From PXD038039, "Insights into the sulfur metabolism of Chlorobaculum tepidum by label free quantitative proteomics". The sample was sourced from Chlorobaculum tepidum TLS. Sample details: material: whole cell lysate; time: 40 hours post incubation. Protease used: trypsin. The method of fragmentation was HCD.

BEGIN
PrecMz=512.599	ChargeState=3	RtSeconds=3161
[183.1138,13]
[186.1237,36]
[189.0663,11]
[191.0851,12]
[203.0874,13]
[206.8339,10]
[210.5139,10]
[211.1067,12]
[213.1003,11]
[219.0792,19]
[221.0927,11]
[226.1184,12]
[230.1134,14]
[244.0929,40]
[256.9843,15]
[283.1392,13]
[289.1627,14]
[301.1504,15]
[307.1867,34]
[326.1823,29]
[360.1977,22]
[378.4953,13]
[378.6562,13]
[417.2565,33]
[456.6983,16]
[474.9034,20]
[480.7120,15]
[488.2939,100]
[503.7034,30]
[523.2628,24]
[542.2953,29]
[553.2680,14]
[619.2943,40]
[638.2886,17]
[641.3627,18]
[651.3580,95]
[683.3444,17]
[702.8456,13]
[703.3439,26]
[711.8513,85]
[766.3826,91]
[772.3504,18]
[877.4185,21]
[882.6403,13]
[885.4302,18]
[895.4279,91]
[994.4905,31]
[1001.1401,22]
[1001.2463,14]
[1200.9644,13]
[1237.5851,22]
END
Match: IGKDQVEDYANRK
Estimated confidence: 99%
Modified residues: none
Theoretical neutral mass: 1534.7740 Da
Intensity explained: 66%
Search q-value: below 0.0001
Protein: Methionine synthase (metH, Q8KBD1)
Position in protein: 1196-1208
Ions assigned: 488.29: y4, 651.36: y5, 766.38: y6, 895.43: y7, 711.85: y12++, 244.09: internal DQ, 619.29: y10++, 186.12: internal GK, 417.26: y3, 994.49: y8, 326.18: y5++, 542.30: b5, 703.34: y12-NH3++, 1237.59: y10, 877.42: y7-H2O, 474.90: y12+++, 885.43: b8, 641.36: b6, 683.34: y11++, 301.15: internal GKD, 553.27: y9-NH3++, 702.85: y12-H2O++